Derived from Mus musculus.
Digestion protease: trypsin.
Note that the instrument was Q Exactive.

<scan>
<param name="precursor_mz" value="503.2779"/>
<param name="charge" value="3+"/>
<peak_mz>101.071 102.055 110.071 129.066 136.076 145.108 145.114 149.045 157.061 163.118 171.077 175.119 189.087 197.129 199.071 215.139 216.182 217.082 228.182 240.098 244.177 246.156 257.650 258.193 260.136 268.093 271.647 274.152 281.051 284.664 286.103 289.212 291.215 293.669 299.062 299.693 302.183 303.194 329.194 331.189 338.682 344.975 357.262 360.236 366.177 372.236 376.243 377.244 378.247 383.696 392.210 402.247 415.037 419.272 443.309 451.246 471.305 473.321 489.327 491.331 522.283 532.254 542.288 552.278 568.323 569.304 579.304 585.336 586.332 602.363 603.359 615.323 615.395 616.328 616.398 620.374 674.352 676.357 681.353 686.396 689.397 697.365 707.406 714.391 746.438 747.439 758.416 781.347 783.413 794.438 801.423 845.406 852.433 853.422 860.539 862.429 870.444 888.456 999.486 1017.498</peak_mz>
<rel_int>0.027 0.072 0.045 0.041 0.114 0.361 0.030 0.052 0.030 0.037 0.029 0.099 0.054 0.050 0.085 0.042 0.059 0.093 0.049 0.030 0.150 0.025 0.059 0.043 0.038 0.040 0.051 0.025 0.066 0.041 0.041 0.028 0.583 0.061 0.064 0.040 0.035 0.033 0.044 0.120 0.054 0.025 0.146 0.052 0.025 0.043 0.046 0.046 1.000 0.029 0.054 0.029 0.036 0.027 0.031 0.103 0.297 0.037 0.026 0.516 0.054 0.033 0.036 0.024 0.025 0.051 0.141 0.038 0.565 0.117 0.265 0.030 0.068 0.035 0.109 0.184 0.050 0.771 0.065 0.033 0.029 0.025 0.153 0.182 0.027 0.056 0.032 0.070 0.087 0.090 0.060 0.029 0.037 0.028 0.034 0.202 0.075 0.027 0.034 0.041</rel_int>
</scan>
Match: [iTRAQ4plex]-VLNDQSSELSK[iTRAQ4plex]
ID confidence: confident, 99%
Modified residues: an iTRAQ 4-plex tag on the N-terminus and an iTRAQ 4-plex tag on K11; Precursor error: -1.0 ppm; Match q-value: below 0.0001; Measured neutral mass: 1506.812 Da; Order not fixed by the main ion series: none
Interpreted peaks: 291.22 (y1 +K[iTRAQ4plex]) | 378.25 (y2 +S) | 491.33 (y3 +L) | 620.37 (y4 +E) | 707.41 (y5 +S) | 794.44 (y6 +S) | 244.18 (b1 +[iTRAQ4plex]-V) | 357.26 (b2 +L) | 471.31 (b3 +N) | 586.33 (b4 +D) | 714.39 (b5 +Q) | 801.42 (b6 +S) | 888.46 (b7 +S) | 1017.50 (b8 +E) | 360.24 (y2-18) | 473.32 (y3-18) | 602.36 (y4-18) | 689.40 (y5-18) | 568.32 (b4-18) | 569.30 (b4-17) | 697.37 (b5-17) | 783.41 (b6-18) | 870.44 (b7-18) | 999.49 (b8-18) | 216.18 (a1) | 443.31 (a3) | 686.40 (a5) | 189.09 (int(SE-28)) | 199.07 (int(SE-18)) | 217.08 (int(SE)) | 101.07 (immonium Q) | 102.06 (immonium E) | 145.11 (cleaved tag)